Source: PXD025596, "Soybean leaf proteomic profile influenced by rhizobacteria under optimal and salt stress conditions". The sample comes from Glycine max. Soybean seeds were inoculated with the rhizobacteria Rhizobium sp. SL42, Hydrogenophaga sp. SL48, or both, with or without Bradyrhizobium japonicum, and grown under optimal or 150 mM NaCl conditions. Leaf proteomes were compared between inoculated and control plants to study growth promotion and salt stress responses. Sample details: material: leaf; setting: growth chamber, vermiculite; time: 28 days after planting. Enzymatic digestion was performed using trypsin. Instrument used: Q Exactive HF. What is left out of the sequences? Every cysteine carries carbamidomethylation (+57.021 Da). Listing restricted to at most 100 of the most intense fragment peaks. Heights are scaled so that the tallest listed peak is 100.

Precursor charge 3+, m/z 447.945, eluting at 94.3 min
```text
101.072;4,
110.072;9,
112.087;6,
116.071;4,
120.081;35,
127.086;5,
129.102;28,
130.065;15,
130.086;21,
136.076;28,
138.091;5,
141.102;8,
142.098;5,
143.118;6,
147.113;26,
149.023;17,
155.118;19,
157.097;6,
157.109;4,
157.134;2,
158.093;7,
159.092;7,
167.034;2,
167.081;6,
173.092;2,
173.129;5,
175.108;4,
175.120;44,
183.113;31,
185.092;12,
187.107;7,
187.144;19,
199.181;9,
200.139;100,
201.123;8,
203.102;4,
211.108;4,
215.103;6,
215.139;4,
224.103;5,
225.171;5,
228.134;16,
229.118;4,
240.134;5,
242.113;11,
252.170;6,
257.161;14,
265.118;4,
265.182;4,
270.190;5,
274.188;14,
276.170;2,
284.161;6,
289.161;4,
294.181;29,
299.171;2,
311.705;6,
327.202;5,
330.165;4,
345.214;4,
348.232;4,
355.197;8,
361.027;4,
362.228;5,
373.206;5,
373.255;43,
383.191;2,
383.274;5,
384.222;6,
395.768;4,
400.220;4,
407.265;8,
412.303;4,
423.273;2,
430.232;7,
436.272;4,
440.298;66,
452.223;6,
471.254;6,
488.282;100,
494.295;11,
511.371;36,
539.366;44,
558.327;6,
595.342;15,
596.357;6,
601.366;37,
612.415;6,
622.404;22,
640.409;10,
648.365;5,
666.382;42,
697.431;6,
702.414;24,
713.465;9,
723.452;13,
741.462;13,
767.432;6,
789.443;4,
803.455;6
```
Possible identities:
1. RLLGVTTLDVVR [confident, 99%]
Modified residues: none
Calculated monoisotopic mass: 1340.8140 Da
Matched intensity: 43%
Cleavages seen: 10 of 11
Order not fixed by the main ion series: R1-L2
Assigned peaks: y1 = 175.120; y2 = 274.188; y3 = 373.255; y4 = 488.282; y5 = 601.366; y6 = 702.414; y7 = 803.455; b2 = 270.190; b3 = 383.274; b4 = 440.298; b5 = 539.366; b6 = 640.409; b7 = 741.462; y1-H2O = 157.109; y1-NH3 = 158.093; y2-NH3 = 257.161; y4-NH3 = 471.254; b2-NH3^2 = 127.086; b4-NH3 = 423.273; b6-H2O = 622.404; b6-H2O^2 = 311.705; b7-H2O = 723.452; b7-H2O^2 = 362.228; a4 = 412.303; a5 = 511.371; a6 = 612.415; a7 = 713.465; int. TLD = 330.165; imm. R-NH3 = 112.087
Further peaks fit a co-eluting peptide: NLATSLFK (2+, m/z 447.26): y1 = 147.113; b2 = 228.134; y2 = 294.181; b3 = 299.171; b4 = 400.220; y3 = 407.265; y4 = 494.295; y5 = 595.342; y6 = 666.382